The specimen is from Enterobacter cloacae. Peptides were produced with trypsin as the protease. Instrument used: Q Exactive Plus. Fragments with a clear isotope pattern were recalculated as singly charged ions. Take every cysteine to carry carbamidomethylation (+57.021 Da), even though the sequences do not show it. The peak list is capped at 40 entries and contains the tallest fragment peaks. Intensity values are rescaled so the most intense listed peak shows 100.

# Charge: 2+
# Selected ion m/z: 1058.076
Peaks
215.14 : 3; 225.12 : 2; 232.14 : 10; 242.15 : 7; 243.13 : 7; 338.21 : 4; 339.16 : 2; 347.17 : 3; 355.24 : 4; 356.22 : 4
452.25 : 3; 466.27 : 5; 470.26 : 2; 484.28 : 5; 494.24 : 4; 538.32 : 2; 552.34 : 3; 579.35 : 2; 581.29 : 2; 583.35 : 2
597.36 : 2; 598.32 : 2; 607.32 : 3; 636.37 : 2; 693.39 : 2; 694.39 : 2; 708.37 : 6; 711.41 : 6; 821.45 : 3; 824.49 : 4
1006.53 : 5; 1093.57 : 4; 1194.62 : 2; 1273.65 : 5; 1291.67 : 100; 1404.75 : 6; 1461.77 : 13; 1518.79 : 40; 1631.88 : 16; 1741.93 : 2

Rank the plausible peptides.
ELLQLGGLPTSGQITLFDGR (prob. 0.99)

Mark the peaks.
  215.14 a2
  225.12 b2-H2O
  232.14 y2
  242.15 internal LQ
  243.13 b2
  338.21 b3-H2O
  347.17 y3
  355.24 internal LLQ
  356.22 b3
  466.27 b4-H2O
  484.28 b4
  494.24 y4
  579.35 b5-H2O
  597.36 b5
  607.32 y5
  636.37 b6-H2O
  693.39 b7-H2O
  694.39 b7-NH3
  708.37 y6
  711.41 b7
  821.45 y7
  824.49 b8
  1006.53 y9
  1093.57 y10
  1194.62 y11
  1273.65 y12-H2O
  1291.67 y12
  1404.75 y13
  1461.77 y14
  1518.79 y15
  1631.88 y16
  1741.93 y17-H2O

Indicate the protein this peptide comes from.
DNA-directed RNA polymerase subunit beta (rpoB, A0A3R8YZ93), residues 1197 to 1216; the same sequence is also encoded elsewhere (other genes: 1).

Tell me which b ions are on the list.
b2, b3, b4, b5, b7 and b8.

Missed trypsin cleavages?
Zero missed sites.

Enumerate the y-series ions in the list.
y2, y3, y4, y5, y6, y7, y9, y10, y11, y12, y13, y14, y15 and y16.